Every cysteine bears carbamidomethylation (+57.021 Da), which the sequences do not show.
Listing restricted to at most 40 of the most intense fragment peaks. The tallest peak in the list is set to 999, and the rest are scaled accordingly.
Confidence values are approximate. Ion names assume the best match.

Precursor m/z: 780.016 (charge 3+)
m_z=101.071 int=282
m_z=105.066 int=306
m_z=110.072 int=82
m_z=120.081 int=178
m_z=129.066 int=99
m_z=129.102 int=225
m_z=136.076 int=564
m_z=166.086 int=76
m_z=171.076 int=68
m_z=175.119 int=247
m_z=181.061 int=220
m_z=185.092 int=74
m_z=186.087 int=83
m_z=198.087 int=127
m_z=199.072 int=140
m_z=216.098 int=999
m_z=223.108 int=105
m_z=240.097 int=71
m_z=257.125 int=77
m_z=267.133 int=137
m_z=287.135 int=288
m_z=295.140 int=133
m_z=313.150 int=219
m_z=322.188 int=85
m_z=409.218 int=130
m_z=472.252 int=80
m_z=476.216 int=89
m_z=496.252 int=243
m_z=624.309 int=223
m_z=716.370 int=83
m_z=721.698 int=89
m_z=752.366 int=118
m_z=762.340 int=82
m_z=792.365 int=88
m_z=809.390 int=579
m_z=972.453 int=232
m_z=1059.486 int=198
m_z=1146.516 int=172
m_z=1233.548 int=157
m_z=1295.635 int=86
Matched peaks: y1 +R = 175.119 | y2 +F = 322.188 | y3 +S = 409.218 | y4 +S = 496.252 | y5 +Q = 624.309 | y6 +Q = 752.366 | y7 +G = 809.390 | y8 +Y = 972.453 | y9 +S = 1059.486 | y10 +S = 1146.516 | y11 +S = 1233.548 | b2 +SQ = 216.098 | b3 +A = 287.135 | b7 = 762.340 | y7-NH3 = 792.365 | b2-H2O = 198.087 | b2-NH3 = 199.072 | internal PS = 185.092 | internal GQ = 186.087 | internal QQ = 257.125 | internal PSQ-H2O = 295.140 | internal PSQ = 313.150 | internal PSQY = 476.216 | imm. Q = 101.071 | imm. F = 120.081 | imm. Y = 136.076
Plausible peptides:
* SQAPSQYSQQSSSYGQQSSFR: 0.99
Modified residues: none; Formula: C97H144N30O38; Explained intensity: 77%; Cleavages seen: 14 of 20; Source protein: RNA-binding protein EWS (EWSR1, Q01844); Protein positions: 248-268

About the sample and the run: The sample originates from Homo sapiens. Fragmentation type: HCD.